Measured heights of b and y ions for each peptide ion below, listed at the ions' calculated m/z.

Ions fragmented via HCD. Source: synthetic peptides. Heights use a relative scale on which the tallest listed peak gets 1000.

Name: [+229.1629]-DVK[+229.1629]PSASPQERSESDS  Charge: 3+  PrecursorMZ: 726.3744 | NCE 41
peak 345.197 1000 = b1; peak 401.265 560 = b3^2; peak 444.266 430 = b2
peak 493.308 230 = b5^2; peak 528.826 350 = b6^2; peak 572.342 990 = b7^2
peak 680.285 210 = y6; peak 684.898 340 = b9^2; peak 749.419 220 = b10^2
peak 809.327 70 = y7; peak 867.429 70 = y14^2; peak 916.963 130 = y15^2
peak 1034.438 300 = y9; peak 1121.471 210 = y10; peak 1192.508 140 = y11
peak 1376.592 550 = y13

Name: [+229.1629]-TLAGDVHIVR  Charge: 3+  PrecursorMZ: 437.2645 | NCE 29
peak 175.119 100 = y1; peak 262.669 750 = y4^2; peak 274.187 150 = y2
peak 312.203 510 = y5^2; peak 331.218 60 = b1; peak 369.716 20 = y6^2
peak 387.271 580 = y3; peak 398.227 30 = y7^2; peak 433.746 20 = y8^2
peak 444.302 140 = b2; peak 462.261 130 = b7^2; peak 490.288 10 = y9^2
peak 515.339 90 = b3; peak 518.803 20 = b8^2; peak 524.330 390 = y4
peak 568.337 10 = b9^2; peak 572.361 90 = b4; peak 623.399 50 = y5
peak 687.387 1000 = b5; peak 738.426 20 = y6; peak 786.456 240 = b6
peak 795.447 50 = y7; peak 866.484 30 = y8

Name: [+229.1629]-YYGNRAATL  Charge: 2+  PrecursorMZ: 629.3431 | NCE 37
peak 132.102 174 = y1; peak 233.150 717 = y2; peak 393.234 967 = b1
peak 442.235 1000 = b5^2; peak 477.753 109 = b6^2; peak 513.272 293 = b7^2
peak 531.325 120 = y5; peak 556.297 652 = b2; peak 563.796 489 = b8^2
peak 613.318 489 = b3; peak 645.368 65 = y6; peak 702.389 337 = y7
peak 727.361 326 = b4

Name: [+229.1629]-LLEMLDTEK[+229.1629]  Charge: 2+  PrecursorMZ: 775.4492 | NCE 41
peak 343.254 1000 = b1; peak 376.276 550 = y1; peak 456.338 470 = b2
peak 505.318 170 = y2; peak 585.381 970 = b3; peak 606.366 640 = y3
peak 716.421 420 = b4; peak 721.393 280 = y4; peak 829.505 160 = b5
peak 834.477 180 = y5; peak 944.532 390 = b6; peak 965.518 180 = y6
peak 1045.580 60 = b7; peak 1094.560 120 = y7; peak 1174.623 50 = b8
peak 1207.644 120 = y8

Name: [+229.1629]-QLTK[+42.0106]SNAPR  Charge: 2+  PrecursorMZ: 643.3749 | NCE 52
peak 175.119 680 = y1; peak 229.130 80 = y4^2; peak 272.172 560 = y2
peak 343.209 190 = y3; peak 358.229 1000 = b1; peak 457.252 90 = y4
peak 471.313 480 = b2; peak 544.284 120 = y5; peak 572.361 370 = b3
peak 742.466 130 = b4; peak 815.437 40 = y7; peak 829.498 50 = b5

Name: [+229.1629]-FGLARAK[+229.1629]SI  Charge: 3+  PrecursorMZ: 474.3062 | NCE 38
peak 132.102 90 = y1; peak 219.134 220 = y2; peak 377.239 180 = b1
peak 387.745 330 = b5^2; peak 402.269 50 = y5^2; peak 434.260 590 = b2
peak 437.787 60 = y6^2; peak 522.840 460 = y8^2; peak 547.344 1000 = b3
peak 618.381 410 = b4; peak 647.429 600 = y4; peak 845.519 80 = b6

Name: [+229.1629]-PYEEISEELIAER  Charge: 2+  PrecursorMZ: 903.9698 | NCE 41
peak 175.119 1000 = y1; peak 304.162 110 = y2; peak 327.223 40 = b1
peak 375.199 200 = y3; peak 488.283 140 = y4; peak 490.286 270 = b2
peak 601.367 390 = y5; peak 619.329 430 = b3; peak 730.409 250 = y6
peak 748.371 750 = b4; peak 859.452 100 = y7; peak 861.456 280 = b5
peak 946.484 140 = y8; peak 948.488 180 = b6; peak 1059.568 210 = y9
peak 1077.530 220 = b7; peak 1188.611 130 = y10; peak 1206.573 390 = b8
peak 1317.653 60 = y11; peak 1319.657 90 = b9; peak 1480.717 70 = y12

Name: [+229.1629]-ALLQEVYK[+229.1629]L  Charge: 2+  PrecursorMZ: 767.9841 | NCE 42
peak 301.207 1000 = b1; peak 414.291 800 = b2; peak 489.360 190 = y2
peak 527.375 480 = b3; peak 652.423 320 = y3; peak 655.434 540 = b4
peak 702.437 140 = b8^2; peak 751.492 210 = y4; peak 784.477 700 = b5
peak 880.534 170 = y5; peak 883.545 320 = b6; peak 1008.593 210 = y6
peak 1046.608 190 = b7; peak 1121.677 130 = y7

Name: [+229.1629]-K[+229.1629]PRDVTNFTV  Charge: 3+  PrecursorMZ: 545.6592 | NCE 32
peak 118.086 130 = y1; peak 219.134 290 = y2; peak 294.218 30 = b1^2
peak 366.202 20 = y3; peak 420.795 10 = b3^2; peak 478.308 100 = b4^2
peak 527.842 10 = b5^2; peak 578.366 50 = b6^2; peak 635.388 1000 = b7^2
peak 708.922 760 = b8^2; peak 759.446 270 = b9^2; peak 1048.542 10 = y9

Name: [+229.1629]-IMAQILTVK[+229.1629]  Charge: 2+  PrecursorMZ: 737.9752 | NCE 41
peak 343.254 980 = b1; peak 376.276 1000 = y1; peak 474.295 380 = b2
peak 475.344 180 = y2; peak 545.332 500 = b3; peak 576.392 380 = y3
peak 673.390 930 = b4; peak 689.476 490 = y4; peak 786.474 620 = b5
peak 802.560 170 = y5; peak 899.559 300 = b6; peak 930.619 120 = y6
peak 1132.696 110 = y8

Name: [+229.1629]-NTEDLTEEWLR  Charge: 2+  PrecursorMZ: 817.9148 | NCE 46
peak 175.119 920 = y1; peak 288.203 130 = y2; peak 344.213 350 = b1
peak 445.261 160 = b2; peak 474.282 250 = y3; peak 574.303 200 = b3
peak 603.325 150 = y4; peak 689.330 1000 = b4; peak 732.367 40 = y5
peak 802.414 190 = b5; peak 833.415 30 = y6; peak 903.462 100 = b6
peak 946.499 130 = y7; peak 1032.505 80 = b7; peak 1061.526 20 = y8
peak 1161.547 30 = b8; peak 1190.569 10 = y9

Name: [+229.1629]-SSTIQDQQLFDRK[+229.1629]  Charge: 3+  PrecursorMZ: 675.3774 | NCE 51
peak 266.692 90 = y2^2; peak 317.202 340 = b1; peak 404.234 480 = b2
peak 505.282 1000 = b3; peak 532.377 90 = y2; peak 582.340 20 = y7^2
peak 618.366 300 = b4; peak 647.404 10 = y3; peak 746.425 90 = b5
peak 794.472 20 = y4; peak 861.452 160 = b6; peak 989.510 40 = b7
peak 1163.673 10 = y7

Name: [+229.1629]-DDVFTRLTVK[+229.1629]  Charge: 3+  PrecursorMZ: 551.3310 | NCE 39
peak 238.176 10 = y2^2; peak 288.700 10 = y3^2; peak 345.197 250 = b1
peak 345.242 10 = y4^2; peak 376.276 780 = y1; peak 423.292 50 = y5^2
peak 460.224 950 = b2; peak 473.816 70 = y6^2; peak 475.344 440 = y2
peak 482.258 360 = b6^2; peak 538.801 30 = b7^2; peak 547.350 120 = y7^2
peak 559.292 540 = b3; peak 576.392 600 = y3; peak 589.324 90 = b8^2
peak 596.884 1000 = y8^2; peak 638.859 60 = b9^2; peak 654.398 370 = y9^2
peak 689.476 380 = y4; peak 706.361 330 = b4; peak 807.409 70 = b5